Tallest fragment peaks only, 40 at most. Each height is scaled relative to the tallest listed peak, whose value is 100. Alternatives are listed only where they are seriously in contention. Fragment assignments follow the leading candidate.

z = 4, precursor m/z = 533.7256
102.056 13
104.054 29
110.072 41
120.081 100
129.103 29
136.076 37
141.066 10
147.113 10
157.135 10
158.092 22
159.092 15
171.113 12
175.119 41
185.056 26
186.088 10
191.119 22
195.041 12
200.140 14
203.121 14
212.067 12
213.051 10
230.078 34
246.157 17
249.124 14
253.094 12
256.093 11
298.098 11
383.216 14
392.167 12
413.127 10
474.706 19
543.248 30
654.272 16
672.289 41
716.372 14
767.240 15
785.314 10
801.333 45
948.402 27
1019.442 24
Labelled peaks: 175.119: y1 | 246.157: y2 | 383.216: y3 | 543.248: y4 | 672.289: y5 | 801.333: y6 | 948.402: y7 | 474.706: y7^2+ | 1019.442: y8 | 230.078: b2 | 158.092: y1-NH3 | 392.167: y6-H2O^2+ | 212.067: b2-H2O | 213.051: b2-NH3 | 767.240: b7-NH3 | 171.113: internal-VA | 186.088: internal-NA | 253.094: internal-HD | 298.098: internal-C(cam)H | 413.127: internal-C(cam)HD | 102.056: imm. E | 104.054: imm. M | 110.072: imm. H | 120.081: imm. F
Peptide call: DNAAC(cam)HDVMVAFEEC(cam)HAR - 0.99
Modifications: carbamidomethylation on C5 and carbamidomethylation on C15
Molecular formula: C86H130N28O30S3
Theoretical neutral mass: 2130.8670 Da
Explained intensity: 69%
Backbone bonds with an ion: 9 of 17
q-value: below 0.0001
Observed mass: 2130.873 Da
Residues the ladder does not order: D1-N2, A3-V10

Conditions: organism=Neurospora crassa. Conditions of this sample: strain: FGSC 2489; genotype: wild type; medium: Vogel's salts, pre-grown on 2% sucrose; treatment: D-xylose; dose: 2 mM; time: 2 minute. Proteolytic enzyme: trypsin. Instrument | Q Exactive.